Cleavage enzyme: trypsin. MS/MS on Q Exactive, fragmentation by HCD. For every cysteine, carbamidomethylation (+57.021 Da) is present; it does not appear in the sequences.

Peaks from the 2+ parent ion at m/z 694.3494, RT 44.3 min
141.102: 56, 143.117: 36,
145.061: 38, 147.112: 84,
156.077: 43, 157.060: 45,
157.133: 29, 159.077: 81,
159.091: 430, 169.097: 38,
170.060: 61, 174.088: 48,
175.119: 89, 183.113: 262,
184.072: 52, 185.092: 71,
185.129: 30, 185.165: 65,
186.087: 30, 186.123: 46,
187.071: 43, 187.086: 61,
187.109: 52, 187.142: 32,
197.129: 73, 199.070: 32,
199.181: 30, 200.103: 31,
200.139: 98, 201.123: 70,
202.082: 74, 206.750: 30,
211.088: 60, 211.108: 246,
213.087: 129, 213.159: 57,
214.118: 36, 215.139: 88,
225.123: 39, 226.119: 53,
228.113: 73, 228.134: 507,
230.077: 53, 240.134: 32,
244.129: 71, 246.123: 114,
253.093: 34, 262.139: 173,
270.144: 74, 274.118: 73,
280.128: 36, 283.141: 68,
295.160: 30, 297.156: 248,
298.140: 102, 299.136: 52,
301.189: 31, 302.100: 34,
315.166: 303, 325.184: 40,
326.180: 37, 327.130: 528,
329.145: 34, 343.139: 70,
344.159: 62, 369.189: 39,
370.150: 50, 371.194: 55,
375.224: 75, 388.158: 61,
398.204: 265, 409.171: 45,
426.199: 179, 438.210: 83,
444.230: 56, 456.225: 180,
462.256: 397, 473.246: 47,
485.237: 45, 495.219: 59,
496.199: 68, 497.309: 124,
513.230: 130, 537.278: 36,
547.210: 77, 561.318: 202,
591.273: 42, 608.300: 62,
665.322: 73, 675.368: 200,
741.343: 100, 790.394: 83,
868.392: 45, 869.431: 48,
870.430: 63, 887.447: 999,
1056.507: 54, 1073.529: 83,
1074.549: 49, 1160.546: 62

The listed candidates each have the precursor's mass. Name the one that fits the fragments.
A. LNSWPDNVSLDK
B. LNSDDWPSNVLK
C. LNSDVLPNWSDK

A = LNSWPDNVSLDK. A count of matched b and y ions gives 12 for A, 5 for B and 6 for C.

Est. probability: 99%
Peak annotations: 147.112 y(1), 159.091 W immonium, 169.097 int(VS-H2O), 174.088 int(NS-CO), 183.113 int(SL-H2O), 184.072 int(NS-H2O), 185.092 int(PD-CO), 186.123 int(NV-CO), 187.109 int(VS), 200.139 a(2), 201.123 int(SL), 202.082 int(NS), 211.108 b(2)-NH3, 213.087 int(PD), 214.118 int(NV), 228.134 b(2), 230.077 int(DN), 244.129 y(2)-H2O, 246.123 int(SW-CO), 262.139 y(2), 274.118 int(SW), 297.156 b(3)-H2O, 298.140 b(3)-NH3, 315.166 b(3), 327.130 int(PDN), 329.145 int(DNV), 375.224 y(3), 426.199 int(PDNV), 444.230 y(8)(2+), 462.256 y(4), 513.230 int(PDNVS), 561.318 y(5), 675.368 y(6), 790.394 y(7), 869.431 y(8)-H2O, 887.447 y(8), 1056.507 y(9)-NH3, 1073.529 y(9)